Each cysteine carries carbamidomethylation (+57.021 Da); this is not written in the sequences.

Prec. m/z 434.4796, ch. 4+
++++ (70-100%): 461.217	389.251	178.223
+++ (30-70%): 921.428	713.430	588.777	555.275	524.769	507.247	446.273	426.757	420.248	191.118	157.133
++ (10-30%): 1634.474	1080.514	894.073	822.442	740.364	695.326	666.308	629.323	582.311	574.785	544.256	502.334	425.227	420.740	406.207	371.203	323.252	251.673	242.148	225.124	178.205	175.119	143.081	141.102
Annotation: 389.251 (y2); 446.273 (y3); 740.364 (y12++); 371.203 (b3); 921.428 (b7); 461.217 (b7++); 588.777 (b10++); 544.256 (b9-H2O++); 242.148 (AIG internal)
Suggested sequence: RVDFCKDPSAIGKK(+114.04)
Assignment confidence: about even
Alternatives: RVDFCKDPSAIGK(+114.04)K [about even]
Source protein: Caspase-6 (CASP6, P55212)
Position in protein: 260-273
Species: Homo sapiens

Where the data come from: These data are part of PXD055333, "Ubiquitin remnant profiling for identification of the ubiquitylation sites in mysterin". Material from Homo sapiens was analysed. Recorded for this sample: strain: HEK293T; material: cells; genotype: mysterin RING finger mutant (H4014N) overexpression; extract: K-ε-GG ubiquitin remnant peptide enrichment. The digestion used trypsin. Acquisition details: instrument Orbitrap Fusion Lumos, fragmentation HCD.